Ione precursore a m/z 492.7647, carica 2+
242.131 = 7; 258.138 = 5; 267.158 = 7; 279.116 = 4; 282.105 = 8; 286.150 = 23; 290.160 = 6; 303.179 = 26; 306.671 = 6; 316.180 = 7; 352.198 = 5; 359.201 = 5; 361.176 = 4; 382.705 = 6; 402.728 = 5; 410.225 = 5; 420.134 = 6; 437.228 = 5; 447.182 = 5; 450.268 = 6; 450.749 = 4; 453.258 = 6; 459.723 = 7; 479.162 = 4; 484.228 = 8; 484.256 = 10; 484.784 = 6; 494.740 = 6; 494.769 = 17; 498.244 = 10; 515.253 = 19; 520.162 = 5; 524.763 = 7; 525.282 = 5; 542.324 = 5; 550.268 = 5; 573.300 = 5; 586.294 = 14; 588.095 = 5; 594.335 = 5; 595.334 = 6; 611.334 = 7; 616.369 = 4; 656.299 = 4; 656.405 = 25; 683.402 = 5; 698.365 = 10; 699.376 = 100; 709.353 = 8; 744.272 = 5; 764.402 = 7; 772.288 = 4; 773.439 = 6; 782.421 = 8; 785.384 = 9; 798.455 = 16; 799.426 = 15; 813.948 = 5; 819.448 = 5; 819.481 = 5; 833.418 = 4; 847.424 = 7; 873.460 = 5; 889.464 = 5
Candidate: WVIAPDQR
Assignment confidence: 0.99
Formula: C45H69N13O12
Monoisotopic mass: 983.5189 Da
Precursor error: -4.1 ppm
Intensity explained: 36%
Bonds covered: 5 of 7
From protein: Epoxide hydrolase (CCNA_01287, A0A0H3C661)
Protein positions: 63-70
Observed mass: 983.515 Da
Stretches of unproven order: P5-D6, Q7-R8
Annotated peaks: b2 (286.150) | y2 (303.179) | precursor-NH3 2+ (484.256) | y4 (515.253) | y5 (586.294) | y6 (699.376) | y7 (798.455)

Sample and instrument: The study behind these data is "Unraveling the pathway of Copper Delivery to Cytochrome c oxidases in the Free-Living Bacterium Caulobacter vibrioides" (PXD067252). The sample material stems from Caulobacter vibrioides NA1000. Sample conditions: strain: NA1000; material: whole cells. Protease used: trypsin. Recorded on timsTOF Pro.